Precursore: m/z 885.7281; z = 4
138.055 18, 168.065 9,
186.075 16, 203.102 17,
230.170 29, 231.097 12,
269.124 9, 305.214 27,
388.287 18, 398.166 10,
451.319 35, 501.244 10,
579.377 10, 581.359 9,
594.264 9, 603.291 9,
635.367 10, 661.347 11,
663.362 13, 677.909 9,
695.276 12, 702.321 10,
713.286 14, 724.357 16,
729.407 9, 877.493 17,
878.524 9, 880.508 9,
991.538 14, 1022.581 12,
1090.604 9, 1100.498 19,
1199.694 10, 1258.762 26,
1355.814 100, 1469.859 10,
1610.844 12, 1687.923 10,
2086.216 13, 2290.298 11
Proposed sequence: TEGGATVTVK(tmtpro)DDQVFSMNPPK(tmtpro)YDK(tmtpro), fairly confident
Modified residues: a TMTpro tag on K10, a TMTpro tag on K21 and a TMTpro tag on K24
Chemical formula: C138[13C]21H254N32[15N]6O49S
Monoisotopic mass: 3538.8799 Da
Precursor mass error: +1.0 ppm
Bond coverage: 8 of 23
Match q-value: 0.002
Protein: Myosin-4 (Myh4, Q5SX39)
Organism: Mus musculus
Neutral mass: 3538.883 Da
Assigned peaks:
mz,ion
451.319,y1
729.407,y3
581.359,y4(2+)
1258.762,y5
1355.814,y6
1469.859,y7
1687.923,y9
231.097,b2
398.166,b5-H2O
203.102,a2
663.362,int K(tmtpro)DD
305.214,intact tag

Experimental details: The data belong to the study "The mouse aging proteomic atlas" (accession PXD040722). Sample from Mus musculus. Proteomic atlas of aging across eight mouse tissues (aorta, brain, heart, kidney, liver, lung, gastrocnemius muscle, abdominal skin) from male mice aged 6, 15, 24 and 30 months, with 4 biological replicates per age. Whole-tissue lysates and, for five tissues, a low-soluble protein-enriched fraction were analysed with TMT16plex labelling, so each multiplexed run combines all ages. Proteins were digested with trypsin. Spectra were acquired on Orbitrap Fusion Lumos.